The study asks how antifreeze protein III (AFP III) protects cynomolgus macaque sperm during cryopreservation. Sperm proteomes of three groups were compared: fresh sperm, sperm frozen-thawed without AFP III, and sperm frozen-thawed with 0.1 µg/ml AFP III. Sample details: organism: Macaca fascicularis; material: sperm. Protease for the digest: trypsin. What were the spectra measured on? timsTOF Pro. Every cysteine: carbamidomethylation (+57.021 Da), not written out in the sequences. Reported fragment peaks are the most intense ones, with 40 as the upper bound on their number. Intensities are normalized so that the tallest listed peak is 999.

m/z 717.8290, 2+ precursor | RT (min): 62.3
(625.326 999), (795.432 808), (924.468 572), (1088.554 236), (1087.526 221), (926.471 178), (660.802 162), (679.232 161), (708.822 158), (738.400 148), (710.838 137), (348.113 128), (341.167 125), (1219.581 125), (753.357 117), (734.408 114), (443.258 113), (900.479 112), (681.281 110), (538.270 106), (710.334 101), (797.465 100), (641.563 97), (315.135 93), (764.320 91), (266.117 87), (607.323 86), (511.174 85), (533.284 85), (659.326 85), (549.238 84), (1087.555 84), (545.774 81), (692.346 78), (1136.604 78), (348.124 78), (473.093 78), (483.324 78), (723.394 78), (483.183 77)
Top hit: TDMYEGLPFFSK
Confidence: 90%
Mods: none
Monoisotopic mass: 1433.6537 Da
Precursor error: -7.1 ppm
Share of listed intensity explained: 50%
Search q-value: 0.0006
Interpreted peaks:
| m/z | ion |
|---|---|
| 625.33 | y5 |
| 738.40 | y6 |
| 795.43 | y7 |
| 924.47 | y8 |
| 1087.56 | y9 |
| 348.12 | b3 |
| 511.17 | b4 |
| 607.32 | y5-18 |
| 679.23 | b6-18 |
| 483.18 | a4 |
| 708.82 | p-18^2 |